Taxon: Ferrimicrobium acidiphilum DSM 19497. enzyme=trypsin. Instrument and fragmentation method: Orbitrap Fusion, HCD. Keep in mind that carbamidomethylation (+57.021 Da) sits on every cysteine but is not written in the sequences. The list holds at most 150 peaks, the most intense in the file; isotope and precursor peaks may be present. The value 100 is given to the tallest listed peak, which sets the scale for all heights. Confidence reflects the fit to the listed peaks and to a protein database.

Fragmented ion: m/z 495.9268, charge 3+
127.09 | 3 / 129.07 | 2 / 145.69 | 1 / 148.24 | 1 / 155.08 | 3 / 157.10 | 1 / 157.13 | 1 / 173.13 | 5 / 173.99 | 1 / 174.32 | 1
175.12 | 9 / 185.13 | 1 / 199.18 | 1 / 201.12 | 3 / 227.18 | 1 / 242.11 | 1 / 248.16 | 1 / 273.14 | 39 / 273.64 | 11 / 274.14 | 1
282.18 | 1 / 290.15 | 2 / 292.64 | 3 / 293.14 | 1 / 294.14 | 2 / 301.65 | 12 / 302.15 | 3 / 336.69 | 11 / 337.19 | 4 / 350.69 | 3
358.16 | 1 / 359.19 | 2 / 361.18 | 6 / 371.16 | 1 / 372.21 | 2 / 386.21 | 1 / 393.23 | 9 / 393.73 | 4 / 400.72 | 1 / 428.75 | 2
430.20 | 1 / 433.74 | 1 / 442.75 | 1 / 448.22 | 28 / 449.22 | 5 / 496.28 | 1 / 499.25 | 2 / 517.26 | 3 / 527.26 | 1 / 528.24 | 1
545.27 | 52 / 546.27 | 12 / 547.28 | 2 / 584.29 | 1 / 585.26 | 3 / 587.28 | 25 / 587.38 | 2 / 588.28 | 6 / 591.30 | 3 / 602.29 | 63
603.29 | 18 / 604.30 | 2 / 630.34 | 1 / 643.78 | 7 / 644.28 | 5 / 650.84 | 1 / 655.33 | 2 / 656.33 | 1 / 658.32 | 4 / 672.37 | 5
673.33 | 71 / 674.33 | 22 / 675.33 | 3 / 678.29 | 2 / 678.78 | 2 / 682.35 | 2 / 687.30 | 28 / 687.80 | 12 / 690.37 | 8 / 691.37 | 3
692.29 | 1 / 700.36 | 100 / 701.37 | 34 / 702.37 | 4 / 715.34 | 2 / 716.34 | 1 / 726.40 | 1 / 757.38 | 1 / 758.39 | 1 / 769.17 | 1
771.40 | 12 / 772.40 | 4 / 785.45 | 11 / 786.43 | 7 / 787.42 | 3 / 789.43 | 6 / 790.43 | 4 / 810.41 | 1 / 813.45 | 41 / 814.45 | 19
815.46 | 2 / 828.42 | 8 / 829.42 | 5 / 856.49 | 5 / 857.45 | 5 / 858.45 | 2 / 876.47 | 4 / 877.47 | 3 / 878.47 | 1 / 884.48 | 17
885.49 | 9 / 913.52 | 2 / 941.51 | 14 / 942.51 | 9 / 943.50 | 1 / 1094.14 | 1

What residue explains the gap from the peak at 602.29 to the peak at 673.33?
The distance between the peaks is 71.04, which fits the residue mass of alanine (A), 71.04.

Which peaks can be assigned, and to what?
y1 = 175.12; y2 = 290.15; y3 = 361.18; y4 = 448.22; y5 = 545.27; y5²⁺ = 273.14; y6 = 602.29; y6²⁺ = 301.65; y7 = 673.33; b5 = 587.28; b5²⁺ = 294.14; b6 = 700.36; b6²⁺ = 350.69; b7 = 813.45; b8 = 884.48; b8²⁺ = 442.75; b9 = 941.51; y4-H2O = 430.20; y5-H2O = 527.26; y5-NH3 = 528.24; y6-NH3 = 585.26; y6-H2O²⁺ = 292.64; b6-H2O = 682.35; b8-H2O²⁺ = 433.74; a6 = 672.37; a7 = 785.45; a8 = 856.49; a9 = 913.52; int GP-CO = 127.09; int AG = 129.07; int GP = 155.08; int IA-CO = 157.13; int IA = 185.13; int LI-CO = 199.18; int LI = 227.18; int GPS = 242.11; int DEL = 358.16; int PSAD = 371.16; y5²⁺ M+1 = 273.64; y5²⁺ M+2 = 274.14; y6-H2O²⁺ M+1 = 293.14; y6²⁺ M+1 = 302.15; y4 M+1 = 449.22; y5 M+1 = 546.27; y5 M+2 = 547.28; b5 M+1 = 588.28; y6 M+1 = 603.29; y6 M+2 = 604.30; y7 M+1 = 674.33; y7 M+2 = 675.33; b6 M+1 = 701.37; b6 M+2 = 702.37; b7 M+1 = 814.45; b7 M+2 = 815.46; b8 M+1 = 885.49; b9 M+1 = 942.51; b9 M+2 = 943.50

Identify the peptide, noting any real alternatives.
SVRDELIAGPSADR - 0.99